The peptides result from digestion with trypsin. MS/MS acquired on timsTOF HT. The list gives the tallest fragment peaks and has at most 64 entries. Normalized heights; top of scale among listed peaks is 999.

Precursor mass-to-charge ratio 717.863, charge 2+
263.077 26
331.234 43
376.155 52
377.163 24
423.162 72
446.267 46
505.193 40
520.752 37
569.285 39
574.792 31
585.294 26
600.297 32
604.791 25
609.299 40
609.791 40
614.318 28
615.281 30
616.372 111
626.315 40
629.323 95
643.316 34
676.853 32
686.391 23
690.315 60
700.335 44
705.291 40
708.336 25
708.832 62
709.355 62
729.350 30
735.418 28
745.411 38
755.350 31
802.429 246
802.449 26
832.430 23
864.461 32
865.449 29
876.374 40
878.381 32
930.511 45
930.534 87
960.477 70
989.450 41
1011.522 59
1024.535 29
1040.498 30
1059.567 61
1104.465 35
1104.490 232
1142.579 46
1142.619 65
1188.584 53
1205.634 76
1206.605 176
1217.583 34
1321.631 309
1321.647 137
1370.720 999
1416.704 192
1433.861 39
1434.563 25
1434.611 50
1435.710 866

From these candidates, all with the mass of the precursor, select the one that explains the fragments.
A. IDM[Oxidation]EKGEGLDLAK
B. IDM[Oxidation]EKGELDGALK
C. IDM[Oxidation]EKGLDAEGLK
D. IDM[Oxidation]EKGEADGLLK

A, IDM[Oxidation]EKGEGLDLAK.

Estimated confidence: 0.99
Annotation:
1321.631,y12
802.429,y8
1104.490,b10
1206.605,y11
616.372,y6
930.534,y9
709.355,p-NH3^2
1059.567,y10
690.315,b6
1188.584,y11-H2O
376.155,b3
446.267,y4
331.234,y3
989.450,b9
609.299,b11^2
505.193,b4
626.315,b6-CH4SO
876.374,b8
745.411,y7
1217.583,b11
1040.498,b10-CH4SO
615.281,b5-H2O